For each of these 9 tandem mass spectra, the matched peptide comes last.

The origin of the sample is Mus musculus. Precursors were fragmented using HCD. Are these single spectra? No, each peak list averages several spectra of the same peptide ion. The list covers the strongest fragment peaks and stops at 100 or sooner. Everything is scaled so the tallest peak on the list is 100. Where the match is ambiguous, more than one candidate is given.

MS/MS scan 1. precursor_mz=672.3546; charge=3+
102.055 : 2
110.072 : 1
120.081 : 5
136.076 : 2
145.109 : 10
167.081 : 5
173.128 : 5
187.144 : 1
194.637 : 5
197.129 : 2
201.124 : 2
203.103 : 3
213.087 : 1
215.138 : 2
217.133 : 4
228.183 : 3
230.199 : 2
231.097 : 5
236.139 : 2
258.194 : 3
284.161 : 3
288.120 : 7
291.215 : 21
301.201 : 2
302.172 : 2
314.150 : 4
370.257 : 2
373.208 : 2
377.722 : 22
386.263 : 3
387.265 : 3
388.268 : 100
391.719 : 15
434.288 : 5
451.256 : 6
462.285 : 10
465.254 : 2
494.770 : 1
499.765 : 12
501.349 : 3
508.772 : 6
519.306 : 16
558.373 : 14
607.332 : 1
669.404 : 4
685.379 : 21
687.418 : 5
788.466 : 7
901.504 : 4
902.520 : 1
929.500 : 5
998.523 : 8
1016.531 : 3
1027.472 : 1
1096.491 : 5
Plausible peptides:
* (+144.10)-IGFGPS(+79.97)PFSLTEGLPK(+144.10): almost certain, 99%
Protein: Neurofilament heavy polypeptide (Nefh, P19246)
Order not fixed by the main ion series: G2-F3, P5-F8, S9-L10
Explained peaks: 291.215: y1, 388.268: y2, 194.637: y2^2, 501.349: y3, 558.373: y4, 687.418: y5, 788.466: y6, 258.194: b1, 462.285: b3, 519.306: b4, 1027.472: b8, 370.257: y2-H2O, 669.404: y5-H2O, 685.379: b6-H3PO4, 929.500: b8-H3PO4, 1016.531: b9-H3PO4, 1096.491: b9-H2O, 230.199: a1, 434.288: a3, 173.128: internal-SL-CO, 187.144: internal-LT-CO, 197.129: internal-LT-H2O, 201.124: internal-SL, 203.103: internal-TE-CO, 213.087: internal-TE-H2O, 215.138: internal-LT, 231.097: internal-TE, 284.161: internal-SLT-H2O, 288.120: internal-TEG, 302.172: internal-SLT, 102.055: imm E, 120.081: imm F, 145.109: intact tag

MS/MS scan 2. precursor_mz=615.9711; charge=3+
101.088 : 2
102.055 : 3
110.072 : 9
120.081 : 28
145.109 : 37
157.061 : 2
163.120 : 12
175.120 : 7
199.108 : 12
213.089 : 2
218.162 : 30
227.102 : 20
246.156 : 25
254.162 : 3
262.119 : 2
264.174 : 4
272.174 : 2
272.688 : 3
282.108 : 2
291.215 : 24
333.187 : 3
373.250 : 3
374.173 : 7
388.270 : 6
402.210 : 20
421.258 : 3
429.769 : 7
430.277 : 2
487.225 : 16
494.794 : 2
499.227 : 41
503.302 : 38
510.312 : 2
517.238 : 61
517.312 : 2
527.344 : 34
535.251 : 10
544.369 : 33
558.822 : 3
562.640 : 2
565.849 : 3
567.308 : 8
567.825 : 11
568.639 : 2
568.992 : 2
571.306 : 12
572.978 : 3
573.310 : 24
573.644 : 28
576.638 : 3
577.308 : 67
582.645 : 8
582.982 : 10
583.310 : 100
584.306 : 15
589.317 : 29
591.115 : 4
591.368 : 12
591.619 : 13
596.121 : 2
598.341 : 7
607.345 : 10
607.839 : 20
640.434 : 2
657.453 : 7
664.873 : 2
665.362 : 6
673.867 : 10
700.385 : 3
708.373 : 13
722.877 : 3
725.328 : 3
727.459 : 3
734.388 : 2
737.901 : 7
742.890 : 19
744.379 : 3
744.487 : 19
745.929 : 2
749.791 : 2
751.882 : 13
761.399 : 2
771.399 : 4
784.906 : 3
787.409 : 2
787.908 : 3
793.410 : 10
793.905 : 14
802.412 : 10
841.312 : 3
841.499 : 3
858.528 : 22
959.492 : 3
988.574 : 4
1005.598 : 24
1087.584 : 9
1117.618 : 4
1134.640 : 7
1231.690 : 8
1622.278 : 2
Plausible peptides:
* (+144.10)-TSS(+79.97)DPEFNSLPRK(+144.10): almost certain, 98%
Protein: PML-RARA-regulated adapter molecule 1 (Pram1, Q6BCL1)
Order not fixed by the main ion series: P11-R12
Explained peaks: 291.215: y1, 544.369: y3, 272.688: y3^2, 657.453: y4, 744.487: y5, 858.528: y6, 429.769: y6^2, 1005.598: y7, 503.302: y7^2, 1134.640: y8, 567.825: y8^2, 1231.690: y9, 673.867: y10^2, 246.156: b1, 333.187: b2, 841.312: b6, 527.344: y3-NH3, 264.174: y3-NH3^2, 727.459: y5-NH3, 841.499: y6-NH3, 421.258: y6-NH3^2, 988.574: y7-NH3, 494.794: y7-NH3^2, 1117.618: y8-NH3, 558.822: y8-H2O^2, 607.345: y9-H2O^2, 607.839: y9-NH3^2, 708.373: y11-H3PO4^2, 402.210: b3-H3PO4, 517.238: b4-H3PO4, 218.162: a1, 583.310: prec-H3PO4^3, 199.108: internal-PE-CO, 213.089: internal-DP, 227.102: internal-PE, 254.162: internal-PR, 262.119: internal-FN, 374.173: internal-PEF, 102.055: imm E, 120.081: imm F, 145.109: intact tag, 430.277: y6^2 iso1

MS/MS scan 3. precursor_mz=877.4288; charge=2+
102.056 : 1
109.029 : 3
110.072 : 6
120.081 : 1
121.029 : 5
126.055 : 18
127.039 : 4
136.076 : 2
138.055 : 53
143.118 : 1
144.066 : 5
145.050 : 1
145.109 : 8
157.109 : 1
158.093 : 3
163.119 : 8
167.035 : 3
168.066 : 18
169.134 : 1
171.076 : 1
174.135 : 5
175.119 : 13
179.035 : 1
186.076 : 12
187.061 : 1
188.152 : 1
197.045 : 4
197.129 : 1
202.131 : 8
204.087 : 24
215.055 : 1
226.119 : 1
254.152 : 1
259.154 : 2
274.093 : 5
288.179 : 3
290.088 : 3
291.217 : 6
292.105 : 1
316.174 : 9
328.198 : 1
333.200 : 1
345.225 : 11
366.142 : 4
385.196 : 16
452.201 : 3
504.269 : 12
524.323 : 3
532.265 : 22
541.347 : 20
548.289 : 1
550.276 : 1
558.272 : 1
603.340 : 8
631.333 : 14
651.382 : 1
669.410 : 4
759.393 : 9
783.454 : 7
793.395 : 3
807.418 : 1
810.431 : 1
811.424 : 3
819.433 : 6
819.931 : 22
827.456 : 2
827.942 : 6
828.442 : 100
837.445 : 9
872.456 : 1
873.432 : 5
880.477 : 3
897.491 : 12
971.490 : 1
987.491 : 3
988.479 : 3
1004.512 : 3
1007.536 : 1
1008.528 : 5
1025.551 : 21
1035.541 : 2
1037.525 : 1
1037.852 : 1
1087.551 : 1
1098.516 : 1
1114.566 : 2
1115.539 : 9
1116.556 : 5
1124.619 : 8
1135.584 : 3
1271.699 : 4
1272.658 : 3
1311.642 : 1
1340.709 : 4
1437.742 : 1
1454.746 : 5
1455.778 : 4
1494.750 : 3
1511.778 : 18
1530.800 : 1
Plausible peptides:
* (+144.10)-GGGS(+79.97)FVQNNQPVGLR: almost certain, 99%
Protein: Kinesin-1 heavy chain (Kif5b, Q61768)
Order not fixed by the main ion series: P11-V12, G13-L14
Explained peaks: 175.119: y1, 345.225: y3, 541.347: y5, 669.410: y6, 783.454: y7, 897.491: y8, 1025.551: y9, 1124.619: y10, 1271.699: y11, 202.131: b1, 259.154: b2, 316.174: b3, 157.109: y1-H2O, 158.093: y1-NH3, 328.198: y3-NH3, 524.323: y5-NH3, 1008.528: y9-NH3, 1340.709: y12-H3PO4, 1454.746: y14-H3PO4, 385.196: b4-H3PO4, 532.265: b5-H3PO4, 631.333: b6-H3PO4, 759.393: b7-H3PO4, 873.432: b8-H3PO4, 1115.539: b10-H3PO4, 174.135: a1, 288.179: a3, 828.442: prec-H3PO4^2, 169.134: internal-PV-CO, 197.129: internal-PV, 226.119: internal-QP, 254.152: internal-PVG, 120.081: imm F, 145.109: intact tag, 1116.556: b10-H3PO4 iso1

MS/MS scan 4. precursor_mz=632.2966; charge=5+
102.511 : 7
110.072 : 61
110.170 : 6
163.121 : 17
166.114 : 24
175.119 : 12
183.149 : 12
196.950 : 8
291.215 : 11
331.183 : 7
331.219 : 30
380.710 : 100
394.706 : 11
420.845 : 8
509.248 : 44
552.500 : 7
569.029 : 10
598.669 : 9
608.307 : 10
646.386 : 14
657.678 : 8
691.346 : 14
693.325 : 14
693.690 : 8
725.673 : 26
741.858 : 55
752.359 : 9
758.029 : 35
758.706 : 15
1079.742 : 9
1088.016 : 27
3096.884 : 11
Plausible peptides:
* (+144.10)-SYNVT(+79.97)PPPIEESHPYFHEIYSDRR: highly likely, 90%
Protein: Bisphosphoglycerate mutase (Bpgm, P15327)
Order not fixed by the main ion series: S1-N3, T5-P6, P8-H13, Y15-D22
Explained peaks: 175.119: y1, 331.219: y2, 166.114: y2^2, 693.325: y10^2, 741.858: y11^2, 1088.016: y17^2, 725.673: y17^3, 758.029: y18^3, 509.248: b3, 608.307: b4, 691.346: b5-H3PO4, 110.072: imm H

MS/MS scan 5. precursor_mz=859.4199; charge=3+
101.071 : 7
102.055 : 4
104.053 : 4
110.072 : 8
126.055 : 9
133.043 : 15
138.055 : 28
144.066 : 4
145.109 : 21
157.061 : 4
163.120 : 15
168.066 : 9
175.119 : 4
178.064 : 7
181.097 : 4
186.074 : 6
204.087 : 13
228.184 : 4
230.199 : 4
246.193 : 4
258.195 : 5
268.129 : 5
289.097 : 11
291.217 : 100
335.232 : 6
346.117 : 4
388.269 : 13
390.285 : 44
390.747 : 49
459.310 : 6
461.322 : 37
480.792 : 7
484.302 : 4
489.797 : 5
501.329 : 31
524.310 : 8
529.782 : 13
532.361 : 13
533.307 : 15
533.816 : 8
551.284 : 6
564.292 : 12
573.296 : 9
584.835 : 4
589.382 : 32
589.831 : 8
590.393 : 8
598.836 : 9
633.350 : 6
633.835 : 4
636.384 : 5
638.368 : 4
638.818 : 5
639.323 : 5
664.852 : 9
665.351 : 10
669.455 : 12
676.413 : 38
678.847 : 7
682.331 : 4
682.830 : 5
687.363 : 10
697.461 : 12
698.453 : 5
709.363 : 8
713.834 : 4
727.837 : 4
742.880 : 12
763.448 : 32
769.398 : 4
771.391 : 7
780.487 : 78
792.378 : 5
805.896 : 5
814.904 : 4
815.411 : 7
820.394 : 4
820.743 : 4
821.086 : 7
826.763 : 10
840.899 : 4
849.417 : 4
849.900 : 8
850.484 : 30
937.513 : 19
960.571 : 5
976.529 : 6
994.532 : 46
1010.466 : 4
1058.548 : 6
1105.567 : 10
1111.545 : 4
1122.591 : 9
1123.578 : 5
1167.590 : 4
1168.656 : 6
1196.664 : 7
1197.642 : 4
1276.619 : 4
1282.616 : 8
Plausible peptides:
* (+144.10)-LSRPVT(+79.97)PTSMC(+57.02)QGSSSSGAAVK(+144.10): almost certain, 98%
Protein: HEAT repeat-containing protein 5A (Heatr5a, Q5PRF0)
Order not fixed by the main ion series: S2-R3, P4-T6, P7-M10
Explained peaks: 291.217: y1, 390.285: y2, 461.322: y3, 532.361: y4, 589.382: y5, 676.413: y6, 763.448: y7, 850.484: y8, 937.513: y9, 994.532: y10, 1122.591: y11, 1282.616: y12, 849.900: y16^2, 258.195: b1, 501.329: b3, 727.837: b11^2, 976.529: y10-H2O, 1105.567: y11-NH3, 792.378: y15-H2O^2, 840.899: y16-H2O^2, 484.302: b3-NH3, 780.487: b6-H3PO4, 390.747: b6-H3PO4^2, 1058.548: b8-H2O, 489.797: b8-H3PO4^2, 529.782: b8-H2O^2, 573.296: b9-H2O^2, 1196.664: b10-H3PO4, 1276.619: b10-H2O, 598.836: b10-H3PO4^2, 638.818: b10-H2O^2, 678.847: b11-H3PO4^2, 742.880: b12-H3PO4^2, 771.391: b13-H3PO4^2, 814.904: b14-H3PO4^2, 230.199: a1, 826.763: prec-H3PO4^3, 289.097: internal-C(+57.02)Q, 346.117: internal-C(+57.02)QG, 101.071: imm Q, 104.053: imm M, 133.043: imm C(cam), 145.109: intact tag, 590.393: y5 iso1, 639.323: b10-H2O^2 iso1, 1123.578: y11 iso1

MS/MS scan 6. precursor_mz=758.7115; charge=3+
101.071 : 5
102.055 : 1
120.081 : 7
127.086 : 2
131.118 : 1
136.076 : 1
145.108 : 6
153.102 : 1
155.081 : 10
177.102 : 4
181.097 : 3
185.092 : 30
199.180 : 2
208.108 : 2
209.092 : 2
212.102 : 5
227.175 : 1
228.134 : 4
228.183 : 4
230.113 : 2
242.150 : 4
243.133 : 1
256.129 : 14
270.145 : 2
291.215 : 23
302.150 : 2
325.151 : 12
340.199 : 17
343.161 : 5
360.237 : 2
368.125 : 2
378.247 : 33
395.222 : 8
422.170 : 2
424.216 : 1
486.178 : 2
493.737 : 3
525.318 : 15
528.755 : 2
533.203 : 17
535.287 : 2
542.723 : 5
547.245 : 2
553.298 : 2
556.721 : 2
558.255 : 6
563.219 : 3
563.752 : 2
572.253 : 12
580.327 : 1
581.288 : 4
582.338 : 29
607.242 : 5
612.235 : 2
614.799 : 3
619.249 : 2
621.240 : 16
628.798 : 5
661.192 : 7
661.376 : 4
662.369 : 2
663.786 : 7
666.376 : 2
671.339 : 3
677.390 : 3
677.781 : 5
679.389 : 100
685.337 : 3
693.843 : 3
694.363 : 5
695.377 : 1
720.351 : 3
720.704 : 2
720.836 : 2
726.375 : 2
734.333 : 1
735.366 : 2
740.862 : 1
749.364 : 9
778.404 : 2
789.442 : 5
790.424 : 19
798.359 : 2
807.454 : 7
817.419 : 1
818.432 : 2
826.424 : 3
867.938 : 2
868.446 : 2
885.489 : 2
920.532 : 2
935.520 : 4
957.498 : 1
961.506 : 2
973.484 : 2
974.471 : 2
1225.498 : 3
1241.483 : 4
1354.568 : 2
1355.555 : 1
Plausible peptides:
* (+144.10)-HDLAVQT(+79.97)APFYQPGFSK(+144.10): highly likely, 85%
Protein: Eukaryotic translation initiation factor 4E transporter (Eif4enif1, Q9EST3)
Order not fixed by the main ion series: H1-Y11
Explained peaks: 291.215: y1, 378.247: y2, 525.318: y3, 582.338: y4, 679.389: y5, 340.199: y5^2, 807.454: y6, 734.333: b11^2, 360.237: y2-H2O, 661.376: y5-H2O, 789.442: y6-H2O, 395.222: y6-H2O^2, 662.369: b5-H2O, 790.424: b6-H2O, 826.424: b14-H3PO4^2, 127.086: internal-PG-CO, 155.081: internal-PG, 228.134: internal-VQ, 302.150: internal-PGF, 101.071: imm Q, 120.081: imm F, 136.076: imm Y, 145.108: intact tag

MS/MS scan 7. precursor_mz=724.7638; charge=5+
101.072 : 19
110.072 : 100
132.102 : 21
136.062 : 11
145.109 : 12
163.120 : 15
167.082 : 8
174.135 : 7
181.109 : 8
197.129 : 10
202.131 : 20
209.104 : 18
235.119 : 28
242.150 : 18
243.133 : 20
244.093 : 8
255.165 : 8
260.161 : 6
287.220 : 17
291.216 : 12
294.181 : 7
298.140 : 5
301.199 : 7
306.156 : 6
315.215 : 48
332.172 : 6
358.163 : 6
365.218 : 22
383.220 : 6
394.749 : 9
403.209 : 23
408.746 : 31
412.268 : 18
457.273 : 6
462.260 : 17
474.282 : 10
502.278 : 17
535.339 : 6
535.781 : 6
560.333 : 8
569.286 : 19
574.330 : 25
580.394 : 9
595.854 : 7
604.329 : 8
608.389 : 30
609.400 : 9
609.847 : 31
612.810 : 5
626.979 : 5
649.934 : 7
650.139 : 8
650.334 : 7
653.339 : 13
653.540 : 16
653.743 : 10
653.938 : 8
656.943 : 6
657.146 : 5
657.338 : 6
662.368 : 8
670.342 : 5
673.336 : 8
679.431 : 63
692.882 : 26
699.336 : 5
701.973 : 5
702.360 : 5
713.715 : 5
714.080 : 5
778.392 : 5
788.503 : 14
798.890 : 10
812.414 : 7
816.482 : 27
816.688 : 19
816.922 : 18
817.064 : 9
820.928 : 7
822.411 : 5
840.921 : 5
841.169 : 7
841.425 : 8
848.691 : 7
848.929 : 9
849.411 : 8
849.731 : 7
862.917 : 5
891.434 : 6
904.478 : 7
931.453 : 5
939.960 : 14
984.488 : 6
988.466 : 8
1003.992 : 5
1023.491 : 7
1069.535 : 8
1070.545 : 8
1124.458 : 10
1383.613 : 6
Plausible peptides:
* (+144.10)-GLPPVAHPPHAPS(+79.97)PGQTVK(+144.10)PEADRDHTSDQL: highly likely, 90%
Protein: C-terminal-binding protein 1 (Ctbp1, O88712)
Order not fixed by the main ion series: P4-V5, P9-H10, P12-S13, P14-K19, P20-D29
Explained peaks: 132.102: y1, 260.161: y2, 1383.613: y12, 1069.535: y18^2, 202.131: b1, 315.215: b2, 412.268: b3, 608.389: b5, 679.431: b6, 816.482: b7, 408.746: b7^2, 457.273: b8^2, 574.330: b10^2, 383.220: b10^3, 609.847: b11^2, 242.150: y2-H2O, 243.133: y2-NH3, 358.163: y3-NH3, 692.882: b13-H3PO4^2, 174.135: a1, 287.220: a2, 580.394: a5, 181.109: internal-AH-CO, 197.129: internal-PV, 209.104: internal-AH, 235.119: internal-HP, 244.093: internal-DQ, 294.181: internal-PPV, 298.140: internal-PEA, 306.156: internal-AHP, 332.172: internal-HPP, 365.218: internal-PPVA, 403.209: internal-AHPP, 502.278: internal-PPVAH, 101.072: imm Q, 110.072: imm H, 145.109: intact tag, 609.400: b5 iso1

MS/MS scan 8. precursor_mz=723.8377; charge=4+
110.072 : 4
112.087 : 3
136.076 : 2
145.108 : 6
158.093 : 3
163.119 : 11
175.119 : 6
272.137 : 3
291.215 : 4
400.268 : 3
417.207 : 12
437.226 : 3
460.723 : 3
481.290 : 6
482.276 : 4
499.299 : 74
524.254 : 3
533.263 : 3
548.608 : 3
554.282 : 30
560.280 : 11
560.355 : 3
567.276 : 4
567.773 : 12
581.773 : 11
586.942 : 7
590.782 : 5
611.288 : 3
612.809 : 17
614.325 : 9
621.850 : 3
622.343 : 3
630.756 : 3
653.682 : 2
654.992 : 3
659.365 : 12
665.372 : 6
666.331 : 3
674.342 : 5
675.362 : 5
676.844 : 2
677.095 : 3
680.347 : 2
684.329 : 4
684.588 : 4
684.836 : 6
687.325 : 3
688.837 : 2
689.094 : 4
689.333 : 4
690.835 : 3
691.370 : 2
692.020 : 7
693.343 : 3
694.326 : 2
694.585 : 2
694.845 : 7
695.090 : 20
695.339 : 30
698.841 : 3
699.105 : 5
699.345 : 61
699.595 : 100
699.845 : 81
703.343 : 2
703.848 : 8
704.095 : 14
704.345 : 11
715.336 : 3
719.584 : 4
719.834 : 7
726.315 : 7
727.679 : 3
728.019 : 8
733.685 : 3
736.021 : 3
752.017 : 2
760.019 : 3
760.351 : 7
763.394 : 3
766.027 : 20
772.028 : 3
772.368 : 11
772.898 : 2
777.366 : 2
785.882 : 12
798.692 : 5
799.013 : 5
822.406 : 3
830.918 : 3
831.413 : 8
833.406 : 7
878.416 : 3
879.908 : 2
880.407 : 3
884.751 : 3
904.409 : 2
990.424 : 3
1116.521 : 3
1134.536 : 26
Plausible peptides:
* (+144.10)-C(+57.02)SGRLDSVDGPGRS(+79.97)PGRQGDDPIGGR: highly likely, 90%
Protein: Tensin-3 (Tns3, Q5SSZ5)
Order not fixed by the main ion series: C1-D6, V8-D9, G10-S14, P15-D20, P22-G25
Explained peaks: 175.119: y1, 499.299: y5, 614.325: y6, 612.809: y12^2, 879.908: y17^2, 586.942: y17^3, 687.325: y20^3, 833.406: b6, 417.207: b6^2, 460.723: b7^2, 1134.536: b9, 567.773: b9^2, 760.351: b20^3, 798.692: b21^3, 158.093: y1-NH3, 272.137: y3-NH3, 482.276: y5-NH3, 830.918: y17-H3PO4^2, 1116.521: b9-H2O, 785.882: b14-H3PO4^2, 699.345: prec-H3PO4^4, 719.584: prec-NH3^4, 611.288: internal-PGRQGD, 112.087: imm R-NH3, 145.108: intact tag, 699.595: prec-H3PO4^4 iso1, 699.845: prec-H3PO4^4 iso2, 719.834: prec-NH3^4 iso1, 799.013: b21^3 iso1, 880.407: y17^2 iso1

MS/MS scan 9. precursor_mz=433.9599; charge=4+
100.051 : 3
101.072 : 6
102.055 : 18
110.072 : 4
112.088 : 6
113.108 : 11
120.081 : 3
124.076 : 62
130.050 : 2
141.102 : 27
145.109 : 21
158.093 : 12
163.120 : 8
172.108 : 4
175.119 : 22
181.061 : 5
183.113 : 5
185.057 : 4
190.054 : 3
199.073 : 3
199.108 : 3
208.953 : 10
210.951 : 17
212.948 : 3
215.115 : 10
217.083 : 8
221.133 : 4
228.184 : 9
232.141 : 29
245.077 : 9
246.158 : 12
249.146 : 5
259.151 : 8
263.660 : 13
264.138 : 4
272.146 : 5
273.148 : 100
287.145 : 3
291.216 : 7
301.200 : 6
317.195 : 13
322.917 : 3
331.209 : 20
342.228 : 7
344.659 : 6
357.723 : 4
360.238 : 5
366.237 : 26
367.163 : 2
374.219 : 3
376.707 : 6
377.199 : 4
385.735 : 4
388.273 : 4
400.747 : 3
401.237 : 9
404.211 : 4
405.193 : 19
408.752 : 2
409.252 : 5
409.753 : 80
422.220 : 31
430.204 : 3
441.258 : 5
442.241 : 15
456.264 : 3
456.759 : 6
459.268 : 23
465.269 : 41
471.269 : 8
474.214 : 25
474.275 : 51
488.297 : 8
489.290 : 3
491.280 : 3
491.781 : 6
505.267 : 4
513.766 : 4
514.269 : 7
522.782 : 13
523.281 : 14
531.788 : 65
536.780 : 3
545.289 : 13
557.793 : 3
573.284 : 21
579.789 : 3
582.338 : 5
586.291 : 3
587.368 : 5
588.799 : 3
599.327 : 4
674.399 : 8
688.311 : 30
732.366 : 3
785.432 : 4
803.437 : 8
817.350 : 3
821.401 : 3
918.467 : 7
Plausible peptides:
* (+144.10)-EMS(+79.97)VDESK(+144.10)QVGR: almost certain, 98%
Protein: Leiomodin-1 (Lmod1, Q8BVA4)
Order not fixed by the main ion series: E1-M2, S3-V4
Explained peaks: 175.119: y1, 232.141: y2, 331.209: y3, 459.268: y4, 366.237: y5^2, 409.753: y6^2, 474.275: y7^2, 531.788: y8^2, 405.193: b2, 158.093: y1-NH3, 215.115: y2-NH3, 441.258: y4-H2O, 442.241: y4-NH3, 357.723: y5-NH3^2, 400.747: y6-H2O^2, 401.237: y6-NH3^2, 465.269: y7-H2O^2, 522.782: y8-H2O^2, 474.214: b3-H3PO4, 573.284: b4-H3PO4, 688.311: b5-H3PO4, 817.350: b6-H3PO4, 588.799: b8-H3PO4^2, 246.158: a1, 377.199: a2, 199.073: internal-ES-H2O, 217.083: internal-ES, 245.077: internal-DE, 342.228: internal-SK(+144.10)-H2O, 360.238: internal-SK(+144.10), 488.297: internal-SK(+144.10)Q, 587.368: internal-SK(+144.10)QV, 101.072: imm Q, 102.055: imm E, 112.088: imm R-NH3, 145.109: intact tag, 523.281: y8-H2O^2 iso1